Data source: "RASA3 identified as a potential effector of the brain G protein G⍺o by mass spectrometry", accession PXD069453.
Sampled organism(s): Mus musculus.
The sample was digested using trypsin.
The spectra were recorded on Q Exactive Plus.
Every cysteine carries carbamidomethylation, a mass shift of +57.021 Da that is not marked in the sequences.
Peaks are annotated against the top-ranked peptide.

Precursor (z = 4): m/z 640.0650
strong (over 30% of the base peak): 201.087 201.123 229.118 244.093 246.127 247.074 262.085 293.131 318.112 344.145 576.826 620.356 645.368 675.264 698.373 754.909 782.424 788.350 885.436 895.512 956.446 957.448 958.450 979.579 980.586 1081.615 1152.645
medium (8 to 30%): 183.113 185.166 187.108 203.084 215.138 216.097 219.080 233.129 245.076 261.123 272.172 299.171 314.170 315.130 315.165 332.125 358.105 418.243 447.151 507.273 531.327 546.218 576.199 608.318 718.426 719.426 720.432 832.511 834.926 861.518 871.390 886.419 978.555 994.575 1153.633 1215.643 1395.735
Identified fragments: 418.243 -> y(3) +KDR; 531.327 -> y(4) +L; 645.368 -> y(5) +N; 782.424 -> y(6) +H; 895.512 -> y(7) +L; 299.171 -> y(7)^3; 994.575 -> y(8) +V; 1081.615 -> y(9) +S; 1152.645 -> y(10) +A; 576.826 -> y(10)^2; 1395.735 -> y(12) +NE; 698.373 -> y(12)^2; 754.909 -> y(13)^2 +L; 834.926 -> y(14)^2 +C; 885.436 -> y(15)^2 +T; 229.118 -> b(2) +VE; 344.145 -> b(3) +D; 546.218 -> b(5) +MA; 675.264 -> b(6) +E; 788.350 -> b(7) +L; 871.390 -> b(8)-18; 201.123 -> a(2); 187.108 -> int SV; 201.087 -> int AE; 203.084 -> int MA; 215.138 -> int LT; 216.097 -> int NE-28; 219.080 -> int DM-28; 244.093 -> int NE; 245.076 -> int ED; 247.074 -> int DM; 262.085 -> int TC; 314.170 -> int AEL; 315.130 -> int NEA; 318.112 -> int DMA; 332.125 -> int MAE; 447.151 -> int EDMA
Candidate: VEDMAELTCLNEASVLHNLKDR (99%)
Formula: C106H177N31O38S2
Calculated monoisotopic mass: 2556.2312 Da
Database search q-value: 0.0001
Taxon: Mus musculus
Observed mass: 2556.231 Da
Residues whose order the peaks leave open: V1-E2, M4-A5, N11-E12, K20-R22